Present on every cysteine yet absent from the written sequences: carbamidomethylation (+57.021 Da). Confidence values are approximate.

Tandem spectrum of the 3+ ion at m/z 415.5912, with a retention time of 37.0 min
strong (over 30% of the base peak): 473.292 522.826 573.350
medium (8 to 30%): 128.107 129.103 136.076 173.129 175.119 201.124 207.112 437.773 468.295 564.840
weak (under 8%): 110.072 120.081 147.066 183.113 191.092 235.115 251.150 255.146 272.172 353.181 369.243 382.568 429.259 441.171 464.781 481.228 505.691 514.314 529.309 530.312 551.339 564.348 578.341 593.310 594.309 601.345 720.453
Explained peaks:
110.072	imm(H)
173.129	a(2)
175.119	y(1)
183.113	b(2)-H2O
201.124	b(2)
251.150	internal HL
255.146	y(2)-NH3
272.172	y(2)
369.243	y(6)(2+)
382.568	y(10)(3+)
429.259	b(8)-NH3(2+)
464.781	y(8)-NH3(2+)
468.295	y(4)
473.292	y(8)(2+)
514.314	y(9)-NH3(2+)
522.826	y(9)(2+)
564.348	y(10)-H2O(2+)
564.840	y(10)-NH3(2+)
573.350	y(10)(2+)
720.453	y(6)-NH3
Assignment: VTVAHLRPVPR
ID confidence: confident
Error: +0.4 ppm; Explained intensity: 74%; Protein's organism: Homo sapiens; Observed mass: 1243.752 Da; Residues whose order the peaks leave open: A4-H5, L6-R7, P8-V9

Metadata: Material from Homo sapiens was analysed. Fragmentation used: HCD.